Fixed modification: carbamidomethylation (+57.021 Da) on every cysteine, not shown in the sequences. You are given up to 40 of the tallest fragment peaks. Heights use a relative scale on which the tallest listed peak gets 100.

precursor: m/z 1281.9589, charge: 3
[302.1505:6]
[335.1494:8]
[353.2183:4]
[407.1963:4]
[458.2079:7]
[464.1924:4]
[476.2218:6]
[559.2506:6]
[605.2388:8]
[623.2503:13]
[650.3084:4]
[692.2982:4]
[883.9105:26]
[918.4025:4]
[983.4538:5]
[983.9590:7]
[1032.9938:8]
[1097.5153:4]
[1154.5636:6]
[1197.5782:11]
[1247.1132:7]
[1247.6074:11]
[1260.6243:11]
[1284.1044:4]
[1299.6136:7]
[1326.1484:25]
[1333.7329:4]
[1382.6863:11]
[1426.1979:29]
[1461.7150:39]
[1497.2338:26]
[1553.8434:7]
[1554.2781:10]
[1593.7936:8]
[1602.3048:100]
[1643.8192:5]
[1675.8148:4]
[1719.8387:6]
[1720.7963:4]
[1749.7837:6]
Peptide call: ATFSSM(+15.99)PLAASISAVSLEVAQPGPSEGPRAPEVEECR
Confidence in the match: almost certain
PTMs: oxidation on M6 | Formula: C163H263N45O58S2 | Calculated monoisotopic mass: 3842.8455 Da | Precursor mass error: +2.4 ppm | Share of listed intensity explained: 86% | Precursor neutral mass: 3842.855 Da | Residues whose order the peaks leave open: A1-S4, P7-L8, S13-A14, S16-L17, A20-Q21, P22-E26, G27-A30, P31-E32, V33-E34, C36-R37
Annotation: 302.1505: b3-18 | 335.1494: y2 | 353.2183: int(PLAA) | 407.1963: b4 | 464.1924: y3 | 623.2503: b6-18 | 650.3084: y11^2 | 692.2982: y5 | 883.9105: y16^2 | 918.4025: y7 | 983.4538: y18^2 | 983.9590: y18^2+i | 1032.9938: y19^2 | 1097.5153: y20^2 | 1197.5782: y22^2 | 1247.1132: y23^2 | 1247.6074: y23^2+i | 1260.6243: prec-64^3 | 1299.6136: y11 | 1326.1484: y25^2 | 1382.6863: y26^2 | 1426.1979: y27^2 | 1461.7150: y28^2 | 1497.2338: y29^2 | 1593.7936: y31-17^2 | 1602.3048: y31^2 | 1643.8192: y32-64^2 | 1675.8148: y32^2 | 1749.7837: y16-17

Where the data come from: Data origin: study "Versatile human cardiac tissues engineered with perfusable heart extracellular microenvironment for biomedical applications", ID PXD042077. Taxon: Sus scrofa domesticus. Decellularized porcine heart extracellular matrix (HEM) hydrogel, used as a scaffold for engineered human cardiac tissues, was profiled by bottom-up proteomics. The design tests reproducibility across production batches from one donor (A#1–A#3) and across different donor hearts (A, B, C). Recorded for this sample: material: decellularized heart extracellular matrix hydrogel. Proteolysis was carried out with trypsin. Instrument: Q Exactive HF; fragmentation: HCD.